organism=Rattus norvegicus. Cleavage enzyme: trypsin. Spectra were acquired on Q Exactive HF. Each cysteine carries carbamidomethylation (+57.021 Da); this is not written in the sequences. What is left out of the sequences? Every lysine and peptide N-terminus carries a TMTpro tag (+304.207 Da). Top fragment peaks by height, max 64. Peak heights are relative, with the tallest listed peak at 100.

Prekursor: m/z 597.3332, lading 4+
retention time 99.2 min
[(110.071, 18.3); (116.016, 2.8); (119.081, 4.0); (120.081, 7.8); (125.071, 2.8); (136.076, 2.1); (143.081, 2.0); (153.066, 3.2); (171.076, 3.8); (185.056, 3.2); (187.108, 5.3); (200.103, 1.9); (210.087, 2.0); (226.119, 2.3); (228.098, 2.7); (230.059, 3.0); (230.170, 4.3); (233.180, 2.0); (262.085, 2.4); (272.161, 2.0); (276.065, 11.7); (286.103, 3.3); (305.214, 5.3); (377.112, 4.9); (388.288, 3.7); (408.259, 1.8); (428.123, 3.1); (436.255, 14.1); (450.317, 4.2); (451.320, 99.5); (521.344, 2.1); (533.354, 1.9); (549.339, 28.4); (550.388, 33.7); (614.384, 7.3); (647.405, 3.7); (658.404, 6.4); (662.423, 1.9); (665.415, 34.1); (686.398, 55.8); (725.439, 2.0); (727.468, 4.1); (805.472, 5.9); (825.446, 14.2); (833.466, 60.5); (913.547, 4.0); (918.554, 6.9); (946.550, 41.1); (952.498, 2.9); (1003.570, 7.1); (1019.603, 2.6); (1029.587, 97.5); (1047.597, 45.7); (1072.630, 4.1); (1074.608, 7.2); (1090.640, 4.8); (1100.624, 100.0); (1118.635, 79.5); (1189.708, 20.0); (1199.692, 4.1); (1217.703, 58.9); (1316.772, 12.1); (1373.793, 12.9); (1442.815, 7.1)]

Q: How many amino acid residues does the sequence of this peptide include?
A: Number of residues: 16.

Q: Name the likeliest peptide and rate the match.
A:
1. MLHFLTAVVGSTCDVK 0.99

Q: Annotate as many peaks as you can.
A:
immonium H	110.07
immonium F	120.08
internal-TC	262.09
internal-TAV	272.16
internal-CD	276.07
tag ion	305.21
internal-TCD	377.11
a1	408.26
b1	436.26
y1	451.32
a2	521.34
b2	549.34
y2	550.39
y3-H2O	647.41
a3	658.40
y3	665.42
b3	686.40
a4	805.47
y4	825.45
b4	833.47
a5	918.55
b5	946.55
a6	1019.60
b6-H2O	1029.59
b6	1047.60
a7	1090.64
b7-H2O	1100.62
b7	1118.64
a8	1189.71
b8-H2O	1199.69
b8	1217.70
b9	1316.77
b10	1373.79
b11-H2O	1442.82

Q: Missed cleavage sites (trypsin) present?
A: There are none.

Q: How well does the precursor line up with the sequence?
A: The computed m/z is 597.3334; the error is therefore -0.4 ppm.

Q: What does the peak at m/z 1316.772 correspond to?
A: That peak, m/z 1316.772, is b9: the first 9 residues (MLHFLTAVV), charge 1+.

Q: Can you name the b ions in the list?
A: b1, b2, b3, b4, b5, b6, b7, b8, b9 and b10.